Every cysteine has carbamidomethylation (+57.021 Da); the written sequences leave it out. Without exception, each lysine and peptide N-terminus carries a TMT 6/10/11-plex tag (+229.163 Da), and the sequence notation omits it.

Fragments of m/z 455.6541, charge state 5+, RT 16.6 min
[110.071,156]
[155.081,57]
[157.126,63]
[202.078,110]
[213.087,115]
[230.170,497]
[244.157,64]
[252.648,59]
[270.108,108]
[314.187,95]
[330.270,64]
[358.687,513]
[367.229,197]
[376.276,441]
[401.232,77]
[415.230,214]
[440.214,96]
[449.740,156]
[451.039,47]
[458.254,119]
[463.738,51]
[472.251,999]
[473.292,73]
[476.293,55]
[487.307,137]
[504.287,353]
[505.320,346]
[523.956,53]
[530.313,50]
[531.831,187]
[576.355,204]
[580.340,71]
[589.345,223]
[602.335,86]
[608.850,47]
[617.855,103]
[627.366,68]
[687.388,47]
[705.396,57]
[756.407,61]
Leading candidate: HHPDLNPGDKEAEK
Reliability: high
Competing matches: n/a
Chemical formula: C91[13C]12H163N24[15N]3O30 | Calculated monoisotopic mass: 2273.2373 Da | Cleavages seen: 12 of 13 | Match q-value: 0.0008 | Residues the ladder does not order: P3-D4
Ions assigned: {"imm. H": 110.071, "int(PG)": 155.081, "int(PD)": 213.087, "intact tag": 230.170, "y2-H2O++": 244.157, "b2++": 252.648, "int(PGD)": 270.108, "b4++": 358.687, "b1": 367.229, "y1": 376.276, "b5++": 415.230, "int(PDLN)": 440.214, "b6-NH3++": 463.738, "b6++": 472.251, "int(DK)": 473.292, "a2": 476.293, "y2-H2O": 487.307, "b2": 504.287, "y2": 505.320, "b10+++": 523.956, "int(GDK)": 530.313, "y5++": 531.831, "y3": 576.355, "y6-H2O++": 580.340, "y6++": 589.345, "int(DKE)": 602.335, "y7-H2O++": 608.850, "y7++": 617.855, "int(PGDK)": 627.366, "y4-H2O": 687.388, "y4": 705.396, "int(PGDKE)": 756.407}

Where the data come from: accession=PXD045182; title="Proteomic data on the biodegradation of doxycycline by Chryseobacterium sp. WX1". The specimen is from Chryseobacterium sp. P567. Sample details: strain: WX1; material: cells; time: 24 h; medium: doxycycline degradation medium. Proteins were proteolysed with trypsin. Mass spectrometer: Orbitrap Exploris 480. Fragmentation method: HCD.